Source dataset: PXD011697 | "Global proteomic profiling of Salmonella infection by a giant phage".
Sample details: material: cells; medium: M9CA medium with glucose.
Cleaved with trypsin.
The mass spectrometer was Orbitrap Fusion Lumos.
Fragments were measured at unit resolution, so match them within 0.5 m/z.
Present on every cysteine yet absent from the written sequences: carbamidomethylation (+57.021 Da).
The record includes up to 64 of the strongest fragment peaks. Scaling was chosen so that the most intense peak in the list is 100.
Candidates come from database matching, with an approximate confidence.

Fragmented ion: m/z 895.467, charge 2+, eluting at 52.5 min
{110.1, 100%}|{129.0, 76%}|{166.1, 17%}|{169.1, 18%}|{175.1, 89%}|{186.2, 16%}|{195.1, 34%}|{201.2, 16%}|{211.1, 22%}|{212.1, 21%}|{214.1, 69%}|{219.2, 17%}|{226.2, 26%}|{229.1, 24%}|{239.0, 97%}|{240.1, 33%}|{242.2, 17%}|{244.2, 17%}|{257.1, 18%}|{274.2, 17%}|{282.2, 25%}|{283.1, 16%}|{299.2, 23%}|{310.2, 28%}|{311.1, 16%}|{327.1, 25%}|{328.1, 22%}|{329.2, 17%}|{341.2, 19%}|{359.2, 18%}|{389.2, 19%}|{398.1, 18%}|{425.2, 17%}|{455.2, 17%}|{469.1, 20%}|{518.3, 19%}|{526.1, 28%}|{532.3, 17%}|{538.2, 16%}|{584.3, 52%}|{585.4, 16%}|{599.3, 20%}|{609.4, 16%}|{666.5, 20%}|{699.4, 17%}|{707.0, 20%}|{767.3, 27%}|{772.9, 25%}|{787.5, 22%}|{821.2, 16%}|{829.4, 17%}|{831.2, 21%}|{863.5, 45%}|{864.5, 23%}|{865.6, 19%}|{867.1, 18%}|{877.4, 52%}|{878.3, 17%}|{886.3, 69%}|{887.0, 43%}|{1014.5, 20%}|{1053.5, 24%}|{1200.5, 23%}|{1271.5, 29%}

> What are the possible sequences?
1. AAALKAFNEM[+15.9949]QPIVDR (confidence 0.99)

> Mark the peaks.
175.1  y(1)
186.2  a(3)
214.1  b(3)
299.2  a(4)
327.1  b(4)
389.2  y(3)
455.2  b(5)
526.1  b(6)
599.3  y(5)
787.5  b(8)
886.3  precursor-H2O(2+)
1271.5  b(12)-NH3

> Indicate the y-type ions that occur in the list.
y1, y3 and y5.

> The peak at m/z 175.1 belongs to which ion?
The signal at m/z 175.1 corresponds to y(1), namely the last residue (R), charge 1+.

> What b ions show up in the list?
b3, b4, b5, b6 and b8.

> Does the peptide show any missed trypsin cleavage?
Yes; the enzyme missed 1, after K5.